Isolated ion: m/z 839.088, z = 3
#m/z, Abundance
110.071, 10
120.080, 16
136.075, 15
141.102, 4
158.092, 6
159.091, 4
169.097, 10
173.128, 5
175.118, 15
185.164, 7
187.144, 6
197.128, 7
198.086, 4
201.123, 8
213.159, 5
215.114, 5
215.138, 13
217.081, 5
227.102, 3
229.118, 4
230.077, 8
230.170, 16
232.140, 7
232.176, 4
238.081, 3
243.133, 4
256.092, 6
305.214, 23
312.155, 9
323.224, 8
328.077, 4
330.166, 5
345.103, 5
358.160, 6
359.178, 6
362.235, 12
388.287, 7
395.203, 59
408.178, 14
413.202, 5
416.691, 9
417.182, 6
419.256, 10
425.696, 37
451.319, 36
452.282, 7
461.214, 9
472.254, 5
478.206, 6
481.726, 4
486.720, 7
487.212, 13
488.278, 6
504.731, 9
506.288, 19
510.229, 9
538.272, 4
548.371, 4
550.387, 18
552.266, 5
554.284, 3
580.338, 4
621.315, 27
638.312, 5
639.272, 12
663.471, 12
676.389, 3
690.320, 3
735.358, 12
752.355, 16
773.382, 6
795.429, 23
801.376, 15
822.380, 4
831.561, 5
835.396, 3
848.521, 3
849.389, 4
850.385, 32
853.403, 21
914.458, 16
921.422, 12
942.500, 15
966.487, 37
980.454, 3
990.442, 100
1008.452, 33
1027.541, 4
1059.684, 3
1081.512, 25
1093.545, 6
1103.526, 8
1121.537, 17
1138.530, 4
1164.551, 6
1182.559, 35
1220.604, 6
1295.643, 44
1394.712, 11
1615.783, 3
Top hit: (+304.21)-GGSDNDASLVITDLTLEDYGR (99%)
Modified residues: a TMTpro tag on the N-terminus
Elemental formula: C100[13C]7H172N26[15N]2O41
Cleavages seen: 20 of 20
Organism: Mus musculus
Identified fragments: imm(Y) 136.075 | y1-NH3 158.092 | int(SL-CO) 173.128 | y1 175.118 | int(LV-CO) 185.164 | int(IT-CO) 187.144 | int(IT-H2O) 197.128 | int(SL) 201.123 | int(LV) 213.159 | y2-NH3 215.114 | int(IT) 215.138 | int(TD) 217.081 | int(DL) 229.118 | int(DN) 230.077 | y2 232.140 | int(LE) 243.133 | whole tag 305.214 | int(ITD-H2O) 312.155 | int(ITD) 330.166 | int(DND) 345.103 | int(LED) 358.160 | b1 362.235 | y3 395.203 | b2 419.256 | b3-H2O 488.278 | b3 506.288 | y4 510.229 | b4 621.315 | y5 639.272 | b5 735.358 | y6 752.355 | y7-H2O 835.396 | b6 850.385 | y7 853.403 | b7 921.422 | y8 966.487 | a8 980.454 | b8-H2O 990.442 | b8 1008.452 | y9 1081.512 | a9 1093.545 | b9-H2O 1103.526 | b9 1121.537 | y10-H2O 1164.551 | y10 1182.559 | b10 1220.604 | y11 1295.643 | y12 1394.712

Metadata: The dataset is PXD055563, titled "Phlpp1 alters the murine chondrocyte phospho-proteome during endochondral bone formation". The analysed material came from Mus musculus. Digestion of the proteins employed trypsin. MS/MS acquired on Orbitrap Fusion Lumos.